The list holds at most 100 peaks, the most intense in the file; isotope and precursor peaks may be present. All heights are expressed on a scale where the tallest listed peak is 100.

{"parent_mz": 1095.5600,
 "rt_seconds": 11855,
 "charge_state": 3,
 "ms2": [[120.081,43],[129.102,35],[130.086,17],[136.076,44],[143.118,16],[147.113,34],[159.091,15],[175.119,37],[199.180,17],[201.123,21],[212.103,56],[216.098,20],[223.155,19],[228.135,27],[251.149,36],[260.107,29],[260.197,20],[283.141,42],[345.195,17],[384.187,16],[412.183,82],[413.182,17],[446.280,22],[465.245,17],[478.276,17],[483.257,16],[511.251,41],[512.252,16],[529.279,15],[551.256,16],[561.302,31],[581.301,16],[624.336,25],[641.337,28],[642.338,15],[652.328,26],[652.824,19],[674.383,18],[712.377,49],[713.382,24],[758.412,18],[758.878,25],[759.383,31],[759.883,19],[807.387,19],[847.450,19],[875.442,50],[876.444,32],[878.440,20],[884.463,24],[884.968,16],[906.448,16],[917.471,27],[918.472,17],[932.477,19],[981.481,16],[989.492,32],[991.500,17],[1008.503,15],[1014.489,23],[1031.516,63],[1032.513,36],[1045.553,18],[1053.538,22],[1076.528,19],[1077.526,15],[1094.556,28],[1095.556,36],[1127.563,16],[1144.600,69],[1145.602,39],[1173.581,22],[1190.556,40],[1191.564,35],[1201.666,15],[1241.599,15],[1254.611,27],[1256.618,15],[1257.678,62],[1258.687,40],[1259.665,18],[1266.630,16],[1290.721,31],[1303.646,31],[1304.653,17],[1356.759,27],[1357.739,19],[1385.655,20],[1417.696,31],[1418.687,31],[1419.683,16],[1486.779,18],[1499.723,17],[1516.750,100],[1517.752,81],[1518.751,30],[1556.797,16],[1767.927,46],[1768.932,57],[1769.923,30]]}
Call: HLLNYAYNSNINVPNAEVLLNNEIDWLK selected as M+1
Confidence in the match: 90%
Mods: none | Elemental formula: C149H227N39O45 | Matched intensity: 72% | Bonds covered: 21 of 27 | Source protein: Ubiquitin carboxyl-terminal hydrolase 9X (USP9X, Q93008) | Position in protein: 1381-1408 | Species: Homo sapiens | Observed mass: 3283.658 Da (M+1 peak) | Order not fixed by the main ion series: H1-L2, L3-N4, P14-E17, N22-E23
Labelled peaks:
147.113 → y1
260.197 → y2
446.280 → y3
561.302 → y4
674.383 → y5
917.471 → y7
1031.516 → y8
1144.600 → y9
1257.678 → y10
1356.759 → y11
1767.927 → y15
884.463 → y15(2+)
251.149 → b2
478.276 → b4
641.337 → b5
712.377 → b6
875.442 → b7
989.492 → b8
1076.528 → b9
1190.556 → b10
1303.646 → b11
652.328 → b11(2+)
1417.696 → b12
1516.750 → b13
758.878 → b13(2+)
129.102 → y1-H2O
130.086 → y1-NH3
1014.489 → y8-NH3
1127.563 → y9-NH3
1499.723 → b13-NH3
223.155 → a2
847.450 → a7
212.103 → internal-PN
228.135 → internal-LN
283.141 → internal-PNA
412.183 → internal-PNAE
511.251 → internal-PNAEV
624.336 → internal-PNAEVL
136.076 → immonium Y
159.091 → immonium W
413.182 → internal-PNAE M+1
512.252 → internal-PNAEV M+1
642.338 → b5 M+1
652.824 → b11(2+) M+1
713.382 → b6 M+1
759.383 → b13(2+) M+1
759.883 → b13(2+) M+2
876.444 → b7 M+1
884.968 → y15(2+) M+1
918.472 → y7 M+1
1032.513 → y8 M+1
1077.526 → b9 M+1
1145.602 → y9 M+1
1191.564 → b10 M+1
1258.687 → y10 M+1
1304.653 → b11 M+1
1418.687 → b12 M+1
1419.683 → b12 M+2
1517.752 → b13 M+1
1518.751 → b13 M+2
1768.932 → y15 M+1
1769.923 → y15 M+2

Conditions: Sample organism: Homo sapiens. The protein sample was treated with trypsin for digestion. The technique used to fragment the peptides was HCD.